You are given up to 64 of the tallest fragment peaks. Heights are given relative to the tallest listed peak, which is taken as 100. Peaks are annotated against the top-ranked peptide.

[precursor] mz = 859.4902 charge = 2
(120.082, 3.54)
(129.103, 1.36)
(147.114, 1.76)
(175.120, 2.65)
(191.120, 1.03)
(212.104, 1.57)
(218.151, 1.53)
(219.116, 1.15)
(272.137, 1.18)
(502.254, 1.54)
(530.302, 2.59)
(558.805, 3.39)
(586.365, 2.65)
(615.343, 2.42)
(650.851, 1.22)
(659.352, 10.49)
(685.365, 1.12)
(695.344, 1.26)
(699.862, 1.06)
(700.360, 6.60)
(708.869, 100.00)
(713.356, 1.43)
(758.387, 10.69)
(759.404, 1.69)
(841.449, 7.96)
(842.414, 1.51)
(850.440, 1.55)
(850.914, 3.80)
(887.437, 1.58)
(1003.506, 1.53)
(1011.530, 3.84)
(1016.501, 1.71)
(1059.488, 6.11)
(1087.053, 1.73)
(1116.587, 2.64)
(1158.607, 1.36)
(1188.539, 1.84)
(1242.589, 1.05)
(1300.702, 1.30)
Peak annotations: 147.114 y1 | 218.151 y2 | 1003.506 b9 | 502.254 b9^2+ | 1116.587 b10 | 558.805 b10^2+ | 615.343 b11^2+ | 1300.702 b12 | 650.851 b12^2+ | 129.103 y1-H2O | 685.365 b13-H2O^2+ | 120.082 immonium F
Candidate: RLPGFETAMLLASLAK (probable)
Mods: none; Monoisotopic mass: 1716.9597 Da; Bond coverage: 6 of 15; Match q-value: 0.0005; Protein: Molybdopterin adenylyltransferase (C3Y92_03065, A0A4P6HHM5); Precursor neutral mass: 1716.966 Da

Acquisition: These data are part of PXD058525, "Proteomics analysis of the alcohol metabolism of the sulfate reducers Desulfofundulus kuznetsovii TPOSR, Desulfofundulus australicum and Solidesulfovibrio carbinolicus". Sample conditions: material: cells; genotype: wild type; treatment: electron donor: methanol; dose: 20 mM; medium: sulfate basal medium with cobalt and vitamin B12; time: mid-exponential phase. Peptides were produced with trypsin as the protease. Spectra were acquired by HCD fragmentation; the instrument was Orbitrap Exploris 480.